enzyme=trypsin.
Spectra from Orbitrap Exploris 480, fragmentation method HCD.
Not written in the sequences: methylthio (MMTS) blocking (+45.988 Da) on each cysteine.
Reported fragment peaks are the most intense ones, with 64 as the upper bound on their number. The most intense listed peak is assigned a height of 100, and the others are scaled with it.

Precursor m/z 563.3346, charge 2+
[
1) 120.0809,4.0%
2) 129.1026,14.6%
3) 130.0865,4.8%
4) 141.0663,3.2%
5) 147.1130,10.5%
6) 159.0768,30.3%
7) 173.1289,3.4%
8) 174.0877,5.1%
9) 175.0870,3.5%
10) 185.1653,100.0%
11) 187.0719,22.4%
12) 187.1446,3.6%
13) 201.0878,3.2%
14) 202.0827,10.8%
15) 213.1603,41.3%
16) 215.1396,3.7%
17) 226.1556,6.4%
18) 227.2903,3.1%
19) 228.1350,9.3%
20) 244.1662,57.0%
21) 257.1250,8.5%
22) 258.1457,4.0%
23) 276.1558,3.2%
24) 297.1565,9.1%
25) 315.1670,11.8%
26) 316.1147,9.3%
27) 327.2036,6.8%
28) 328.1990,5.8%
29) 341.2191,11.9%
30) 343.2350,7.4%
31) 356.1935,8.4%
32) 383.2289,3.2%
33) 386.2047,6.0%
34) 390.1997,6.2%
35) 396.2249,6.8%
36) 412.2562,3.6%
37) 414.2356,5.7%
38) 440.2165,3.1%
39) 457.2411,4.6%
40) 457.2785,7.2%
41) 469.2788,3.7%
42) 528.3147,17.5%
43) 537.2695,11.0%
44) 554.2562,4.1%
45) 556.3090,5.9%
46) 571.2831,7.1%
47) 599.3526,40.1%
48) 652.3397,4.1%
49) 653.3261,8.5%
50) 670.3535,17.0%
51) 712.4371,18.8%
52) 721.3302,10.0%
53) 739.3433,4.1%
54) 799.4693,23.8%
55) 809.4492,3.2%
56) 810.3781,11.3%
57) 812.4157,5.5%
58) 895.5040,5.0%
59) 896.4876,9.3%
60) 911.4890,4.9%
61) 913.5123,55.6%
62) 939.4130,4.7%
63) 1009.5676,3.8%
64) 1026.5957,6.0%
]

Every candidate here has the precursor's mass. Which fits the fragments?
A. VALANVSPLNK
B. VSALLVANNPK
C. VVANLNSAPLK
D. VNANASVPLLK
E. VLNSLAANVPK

E, that is, VLNSLAANVPK. Matched ions (b and y): 3 for A, 4 for B, 2 for C, 2 for D and 13 for E.

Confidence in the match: 0.99
What each peak is:
- y1-H2O, 129.10
- y1-NH3, 130.09
- y1, 147.11
- int(NS-CO), 174.09
- a2, 185.17
- int(NS), 202.08
- b2, 213.16
- y2-H2O, 226.16
- int(LN), 228.14
- y2, 244.17
- int(AAN), 257.13
- int(LNS-H2O), 297.16
- int(LNS), 315.17
- b3, 327.20
- y3, 343.24
- int(AANV), 356.19
- int(NSLA), 386.20
- b4-H2O, 396.22
- b4, 414.24
- y4, 457.28
- y5, 528.31
- y6, 599.35
- y7, 712.44
- y8, 799.47
- y9-H2O, 895.50
- y9-NH3, 896.49
- y9, 913.51
- y10-NH3, 1009.57
- y10, 1026.60